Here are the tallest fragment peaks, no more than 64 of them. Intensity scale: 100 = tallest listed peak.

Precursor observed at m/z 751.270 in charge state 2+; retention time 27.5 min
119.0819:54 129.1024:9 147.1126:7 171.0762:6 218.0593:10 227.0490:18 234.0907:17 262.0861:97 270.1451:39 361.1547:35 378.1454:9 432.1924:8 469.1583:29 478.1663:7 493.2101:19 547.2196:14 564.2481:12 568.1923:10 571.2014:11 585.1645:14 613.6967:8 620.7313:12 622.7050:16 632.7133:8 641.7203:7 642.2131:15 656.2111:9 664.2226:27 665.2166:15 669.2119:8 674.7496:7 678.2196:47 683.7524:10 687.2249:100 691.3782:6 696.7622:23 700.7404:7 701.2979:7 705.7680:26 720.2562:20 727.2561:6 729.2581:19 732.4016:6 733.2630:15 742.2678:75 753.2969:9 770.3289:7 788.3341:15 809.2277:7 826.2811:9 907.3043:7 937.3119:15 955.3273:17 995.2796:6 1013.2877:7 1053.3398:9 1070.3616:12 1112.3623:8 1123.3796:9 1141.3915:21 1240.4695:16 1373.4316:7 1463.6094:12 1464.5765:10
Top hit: TC(+57.02)VADESHAGC(+57.02)EK, carrying a calcium ion in place of two protons (+37.947 Da) at an undetermined site
Posterior probability: 90%
Protein match: Albumin (ALB, P02769)
Taxon: Bos taurus
Measured neutral mass: 1500.525 Da
What each peak is:
y1-H2O	129.1024
y1	147.1126
GC(+57.02) internal	218.0593
a2	234.0907
b2	262.0861
b3	361.1547
b4	432.1924
y8-H2O²⁺	469.1583
y8²⁺	478.1663
y4	493.2101
b5	547.2196
y5	564.2481
y10²⁺	571.2014
b11²⁺	613.6967
y11²⁺	620.7313
b12-H2O²⁺	669.2119
b12²⁺	678.2196
y12²⁺	700.7404
y6	701.2979
parent-H2O²⁺	742.2678
y7-H2O	770.3289
y7	788.3341
y8-H2O	937.3119
y8	955.3273
y9-NH3	1053.3398
y9	1070.3616
y10-H2O	1123.3796
y10	1141.3915
y11	1240.4695

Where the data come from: The sample under study is from Mus musculus. Experimental condition: material: whole brain lysate immunoprecipitate; treatment: anti-Gαo IP, GTPγS; dose: 100 µM nucleotide; extract: gel plug in-gel tryptic digest. The peptides result from digestion with trypsin. MS instrument: Q Exactive Plus.